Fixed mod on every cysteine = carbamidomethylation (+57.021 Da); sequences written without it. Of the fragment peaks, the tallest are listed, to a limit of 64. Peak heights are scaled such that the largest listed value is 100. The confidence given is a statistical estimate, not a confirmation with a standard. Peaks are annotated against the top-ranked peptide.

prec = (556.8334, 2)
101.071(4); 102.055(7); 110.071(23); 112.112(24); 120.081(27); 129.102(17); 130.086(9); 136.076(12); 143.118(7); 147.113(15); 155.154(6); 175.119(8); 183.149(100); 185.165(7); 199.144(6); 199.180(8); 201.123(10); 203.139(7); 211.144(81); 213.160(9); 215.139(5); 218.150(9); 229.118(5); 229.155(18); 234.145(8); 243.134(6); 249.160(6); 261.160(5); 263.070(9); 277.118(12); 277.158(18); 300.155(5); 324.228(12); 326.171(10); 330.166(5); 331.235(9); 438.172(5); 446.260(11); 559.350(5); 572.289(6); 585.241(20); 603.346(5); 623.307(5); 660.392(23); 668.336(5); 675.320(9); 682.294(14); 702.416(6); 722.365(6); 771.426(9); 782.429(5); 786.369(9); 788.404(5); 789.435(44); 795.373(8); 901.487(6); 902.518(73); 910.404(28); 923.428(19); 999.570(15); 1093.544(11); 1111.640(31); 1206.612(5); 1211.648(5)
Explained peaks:
  102.055 immonium E
  112.112 a1
  129.102 y1-H2O
  130.086 y1-NH3
  147.113 y1
  183.149 a2
  201.123 y2-NH3
  211.144 b2
  215.139 internal-TI
  218.150 y2
  229.118 internal-ID
  243.134 internal-LE
  300.155 internal-DLA
  324.228 b3
  330.166 internal-TID
  331.235 y3
  446.260 y4
  559.350 y5
  660.392 y6
  771.426 y7-H2O
  782.429 b7
  789.435 y7
  902.518 y8
Proposed peptides:
- [Delta:H(2)C(2)]-LALETIDLAK [very low]
Neutral mass: 1111.652 Da

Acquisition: Derived from Nicotiana benthamiana. Recorded for this sample: material: leaf nuclear fractions and isolated Cajal bodies; extract: fluorescence-activated sorted nuclei and particles, crosslink reversed; method: label-free, Orbitrap Exploris 480, top20 HCD; pooled peak list. The sample was digested using trypsin. Fragment m/z values are singly charged equivalents where a charge could be assigned, and as recorded otherwise.